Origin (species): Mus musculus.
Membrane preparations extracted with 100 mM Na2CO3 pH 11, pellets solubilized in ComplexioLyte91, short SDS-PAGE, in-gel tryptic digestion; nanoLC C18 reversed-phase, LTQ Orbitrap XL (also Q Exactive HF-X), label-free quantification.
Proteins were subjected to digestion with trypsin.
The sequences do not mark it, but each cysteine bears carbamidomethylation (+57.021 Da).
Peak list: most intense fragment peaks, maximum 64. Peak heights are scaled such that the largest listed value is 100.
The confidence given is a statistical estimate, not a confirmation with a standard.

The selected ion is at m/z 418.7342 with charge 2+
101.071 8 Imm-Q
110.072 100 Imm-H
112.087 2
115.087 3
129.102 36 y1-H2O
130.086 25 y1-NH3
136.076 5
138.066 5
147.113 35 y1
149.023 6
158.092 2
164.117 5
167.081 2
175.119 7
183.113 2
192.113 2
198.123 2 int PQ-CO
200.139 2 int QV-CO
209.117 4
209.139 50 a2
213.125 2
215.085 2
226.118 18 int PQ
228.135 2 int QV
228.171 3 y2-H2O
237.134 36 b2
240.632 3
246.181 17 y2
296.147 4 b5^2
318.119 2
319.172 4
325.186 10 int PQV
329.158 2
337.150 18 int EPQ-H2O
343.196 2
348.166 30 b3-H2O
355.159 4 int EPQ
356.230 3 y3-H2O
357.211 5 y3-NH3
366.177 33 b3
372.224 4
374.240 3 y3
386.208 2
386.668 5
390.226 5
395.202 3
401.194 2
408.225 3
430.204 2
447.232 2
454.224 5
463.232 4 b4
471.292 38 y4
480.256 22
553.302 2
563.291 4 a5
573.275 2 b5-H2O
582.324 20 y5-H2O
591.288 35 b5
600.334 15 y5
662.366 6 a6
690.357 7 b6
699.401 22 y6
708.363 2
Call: HVEPQVK [almost certain, 99%]
Modifications: none; Molecular formula: C37H61N11O11; Precursor mass error: -1.6 ppm; Bond coverage: 6 of 6; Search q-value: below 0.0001; Protein: Mitochondrial import inner membrane translocase subunit TIM14 (Dnajc19, Q9CQV7); Organism: Mus musculus; Measured neutral mass: 835.454 Da; Stretches of unproven order: none